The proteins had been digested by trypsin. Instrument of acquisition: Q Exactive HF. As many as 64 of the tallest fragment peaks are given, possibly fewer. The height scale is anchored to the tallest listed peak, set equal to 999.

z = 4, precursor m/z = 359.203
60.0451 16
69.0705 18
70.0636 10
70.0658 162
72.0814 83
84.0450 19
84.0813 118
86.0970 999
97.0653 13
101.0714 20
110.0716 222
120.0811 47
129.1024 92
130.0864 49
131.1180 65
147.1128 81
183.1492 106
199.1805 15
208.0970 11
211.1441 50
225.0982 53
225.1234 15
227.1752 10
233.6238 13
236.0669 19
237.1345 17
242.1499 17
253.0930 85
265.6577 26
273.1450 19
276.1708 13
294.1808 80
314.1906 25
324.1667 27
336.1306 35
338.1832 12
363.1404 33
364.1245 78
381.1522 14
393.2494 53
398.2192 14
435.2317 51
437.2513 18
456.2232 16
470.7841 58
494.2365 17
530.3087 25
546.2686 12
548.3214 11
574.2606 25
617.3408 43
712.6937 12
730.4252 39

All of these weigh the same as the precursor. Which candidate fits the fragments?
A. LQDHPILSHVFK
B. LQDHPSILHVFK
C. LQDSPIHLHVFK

Answer: A (LQDHPILSHVFK). Matched b and y fragment ions: 12 for A, 10 for B and 7 for C.

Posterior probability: 99%
Peak labels: 86.0970 (L/I immonium), 110.0716 (H immonium), 70.0658 (P immonium), 84.0813 (K-NH3 immonium), 183.1492 (internal PI-CO), 129.1024 (y(1)-H2O), 253.0930 (internal DH), 72.0814 (V immonium), 147.1128 (y(1)), 294.1808 (y(2)), 470.7841 (y(8)++), 225.0982 (internal SH), 393.2494 (y(3)), 211.1441 (internal PI), 130.0864 (y(1)-NH3), 120.0811 (F immonium), 617.3408 (y(5)), 730.4252 (y(6)), 324.1667 (internal SHV), 265.6577 (y(4)++), 574.2606 (b(5)-NH3), 530.3087 (y(4)), 314.1906 (y(8)+++), 101.0714 (Q immonium), 84.0450 (Q-NH3 immonium), 437.2513 (internal LSHV), 242.1499 (b(2)), 237.1345 (internal HV), 494.2365 (b(4)), 60.0451 (S immonium), 225.1234 (b(2)-NH3), 199.1805 (internal IL-CO), 381.1522 (internal QDH), 398.2192 (y(10)+++), 276.1708 (y(2)-H2O), 338.1832 (internal LSH), 548.3214 (internal PILSH), 227.1752 (internal IL)